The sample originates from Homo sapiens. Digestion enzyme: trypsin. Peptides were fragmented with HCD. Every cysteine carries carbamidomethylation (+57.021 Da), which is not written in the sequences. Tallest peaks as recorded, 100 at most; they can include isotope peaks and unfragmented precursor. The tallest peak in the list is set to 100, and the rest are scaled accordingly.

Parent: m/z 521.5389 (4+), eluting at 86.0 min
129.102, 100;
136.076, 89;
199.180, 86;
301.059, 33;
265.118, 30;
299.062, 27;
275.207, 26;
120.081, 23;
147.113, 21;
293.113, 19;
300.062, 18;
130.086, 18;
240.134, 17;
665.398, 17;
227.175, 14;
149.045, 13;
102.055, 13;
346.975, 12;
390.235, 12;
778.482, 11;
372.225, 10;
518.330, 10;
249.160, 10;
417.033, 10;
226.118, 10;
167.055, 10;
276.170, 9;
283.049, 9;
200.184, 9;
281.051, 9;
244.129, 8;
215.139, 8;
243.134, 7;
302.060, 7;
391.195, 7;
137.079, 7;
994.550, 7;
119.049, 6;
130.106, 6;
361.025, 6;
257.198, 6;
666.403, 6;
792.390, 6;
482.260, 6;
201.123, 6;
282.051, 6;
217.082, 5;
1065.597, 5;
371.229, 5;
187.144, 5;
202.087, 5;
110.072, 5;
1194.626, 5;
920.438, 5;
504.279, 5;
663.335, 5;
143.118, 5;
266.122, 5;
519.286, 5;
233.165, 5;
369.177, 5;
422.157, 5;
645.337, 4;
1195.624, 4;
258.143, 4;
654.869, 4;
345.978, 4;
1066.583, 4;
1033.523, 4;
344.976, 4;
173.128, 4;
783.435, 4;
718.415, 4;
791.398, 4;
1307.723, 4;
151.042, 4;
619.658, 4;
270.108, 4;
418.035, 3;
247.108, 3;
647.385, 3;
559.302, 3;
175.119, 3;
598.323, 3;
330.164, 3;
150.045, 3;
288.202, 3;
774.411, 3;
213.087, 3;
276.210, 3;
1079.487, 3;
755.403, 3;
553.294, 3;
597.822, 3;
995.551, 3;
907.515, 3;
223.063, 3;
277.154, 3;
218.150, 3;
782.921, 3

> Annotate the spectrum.
mz,ion
147.11,y1+ +K
275.21,y2+ +K
518.33,y4+ +KD
665.40,y5+ +F
778.48,y6+ +L
907.52,y7+ +E
994.55,y8+ +S
1065.60,y9+ +A
1194.63,y10+ +E
597.82,y10++
1307.72,y11+ +L
718.42,y12++ +K
782.92,y13++ +E
619.66,y15+++ +YE
227.18,b2+ +LI
390.24,b3+ +Y
519.29,b4+ +E
129.10,y1-H2O+
130.09,y1-NH3+
257.20,y2-H2O+
647.39,y5-H2O+
372.23,b3-H2O+
774.41,b13-H2O++
199.18,a2+
215.14,internal LE-CO
217.08,internal SE
240.13,internal EK-H2O
243.13,internal LE
244.13,internal KD
249.16,internal IY-CO
258.14,internal EK
265.12,internal YE-CO
276.17,internal FK
277.15,internal IY
293.11,internal YE
330.16,internal SEL
371.23,internal EKL
391.20,internal FKD
422.16,internal YEE
504.28,internal LFKD
102.06,Imm-E
120.08,Imm-F
136.08,Imm-Y
130.11,y1-H2O+ iso1
137.08,Imm-Y iso1
200.18,a2+ iso1
266.12,internal YE-CO iso1
276.21,y2+ iso1
598.32,y10++ iso1
666.40,y5+ iso1
995.55,y8+ iso1
1195.62,y10+ iso1

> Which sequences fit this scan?
LIYEEKLEASELFKDKK
Est. probability: 99%

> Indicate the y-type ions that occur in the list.
y1, y2, y4, y5, y6, y7, y8, y9, y10, y11, y12, y13 and y15.

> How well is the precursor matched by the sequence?
The calculated value is m/z 521.5385, and the resulting error is +0.8 ppm.